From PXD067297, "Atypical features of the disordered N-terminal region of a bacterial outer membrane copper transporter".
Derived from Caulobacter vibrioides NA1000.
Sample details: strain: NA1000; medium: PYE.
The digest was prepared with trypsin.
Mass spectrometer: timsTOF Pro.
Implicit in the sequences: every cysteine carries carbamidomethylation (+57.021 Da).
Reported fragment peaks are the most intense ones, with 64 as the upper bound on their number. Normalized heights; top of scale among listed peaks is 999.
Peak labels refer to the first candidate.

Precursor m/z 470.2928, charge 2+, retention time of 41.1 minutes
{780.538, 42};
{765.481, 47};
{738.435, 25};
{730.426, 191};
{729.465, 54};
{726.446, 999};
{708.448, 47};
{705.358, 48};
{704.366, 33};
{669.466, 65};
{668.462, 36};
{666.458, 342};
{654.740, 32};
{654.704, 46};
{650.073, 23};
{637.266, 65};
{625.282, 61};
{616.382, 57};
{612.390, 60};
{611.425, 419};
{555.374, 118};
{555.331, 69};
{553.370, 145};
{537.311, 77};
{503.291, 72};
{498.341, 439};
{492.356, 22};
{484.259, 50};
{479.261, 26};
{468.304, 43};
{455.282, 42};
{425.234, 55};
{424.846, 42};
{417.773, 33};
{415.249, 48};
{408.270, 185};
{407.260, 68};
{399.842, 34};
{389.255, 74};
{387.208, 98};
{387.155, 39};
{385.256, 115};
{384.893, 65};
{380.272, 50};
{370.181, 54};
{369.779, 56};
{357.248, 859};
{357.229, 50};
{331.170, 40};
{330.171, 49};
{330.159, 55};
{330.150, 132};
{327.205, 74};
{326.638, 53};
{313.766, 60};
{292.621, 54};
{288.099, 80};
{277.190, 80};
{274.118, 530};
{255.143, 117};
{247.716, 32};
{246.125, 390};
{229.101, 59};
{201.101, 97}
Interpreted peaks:
357.248  y3
274.118  b2
246.125  a2
666.458  y6
553.370  y5
387.208  b3
277.190  y5^2+
484.259  b4
First choice: CILPVPLK
Match probability: 80%
Alternative assignments: none of these, probability 20%
Observed mass: 938.571 Da